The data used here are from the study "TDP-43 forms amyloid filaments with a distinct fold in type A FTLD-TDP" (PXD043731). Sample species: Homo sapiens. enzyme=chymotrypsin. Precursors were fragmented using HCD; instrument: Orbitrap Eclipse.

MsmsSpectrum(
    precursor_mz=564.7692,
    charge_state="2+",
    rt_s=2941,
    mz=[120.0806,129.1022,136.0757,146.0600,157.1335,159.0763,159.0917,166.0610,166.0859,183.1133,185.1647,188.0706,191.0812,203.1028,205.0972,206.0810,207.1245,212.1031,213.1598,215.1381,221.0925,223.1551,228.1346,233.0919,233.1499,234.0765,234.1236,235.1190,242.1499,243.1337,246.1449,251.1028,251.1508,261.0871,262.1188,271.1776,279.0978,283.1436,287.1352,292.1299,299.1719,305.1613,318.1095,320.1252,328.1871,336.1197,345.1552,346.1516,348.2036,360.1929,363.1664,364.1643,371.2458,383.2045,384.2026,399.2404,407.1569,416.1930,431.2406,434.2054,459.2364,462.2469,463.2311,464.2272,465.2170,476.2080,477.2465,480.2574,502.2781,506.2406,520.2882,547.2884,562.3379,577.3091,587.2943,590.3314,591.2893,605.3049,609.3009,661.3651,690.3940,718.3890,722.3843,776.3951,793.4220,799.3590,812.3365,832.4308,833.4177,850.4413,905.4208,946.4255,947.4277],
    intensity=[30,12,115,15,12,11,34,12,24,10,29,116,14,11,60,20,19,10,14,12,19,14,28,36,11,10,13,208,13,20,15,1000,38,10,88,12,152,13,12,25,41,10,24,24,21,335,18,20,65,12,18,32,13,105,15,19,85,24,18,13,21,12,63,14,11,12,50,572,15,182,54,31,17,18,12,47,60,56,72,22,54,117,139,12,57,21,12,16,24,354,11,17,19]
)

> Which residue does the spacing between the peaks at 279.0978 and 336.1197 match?
A gap of 57.0219 fits glycine (G), residue mass 57.0215.

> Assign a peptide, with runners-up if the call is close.
1) DYGALEPHIN: 0.99

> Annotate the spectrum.
136.0757: imm Y, 207.1245: int(PH-CO), 215.1381: int(LE-CO), 221.0925: int(YG), 223.1551: int(HI-CO), 228.1346: y2-H2O, 235.1190: int(PH), 242.1499: int(GAL), 243.1337: int(LE), 246.1449: y2, 251.1028: a2, 251.1508: int(HI), 261.0871: b2-H2O, 279.0978: b2, 292.1299: int(YGA), 318.1095: b3-H2O, 336.1197: b3, 346.1516: int(EPH-H2O), 348.2036: int(PHI), 364.1643: int(EPH), 383.2045: y3, 407.1569: b4, 462.2469: y4-H2O, 463.2311: y4-NH3, 477.2465: int(LEPH), 480.2574: y4, 591.2893: y5-H2O, 609.3009: y5, 722.3843: y6, 776.3951: y7-NH3, 793.4220: y7, 832.4308: y8-H2O, 833.4177: y8-NH3, 850.4413: y8

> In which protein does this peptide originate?
Superoxide dismutase [Mn], mitochondrial (SOD2, P04179), residues 34 to 43.

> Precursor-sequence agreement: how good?
The m/z should be 564.7696 in theory, so the error is -0.8 ppm.

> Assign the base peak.
The m/z 251.1028 peak is a2, meaning the first 2 residues (DY), charge 1+, minus CO.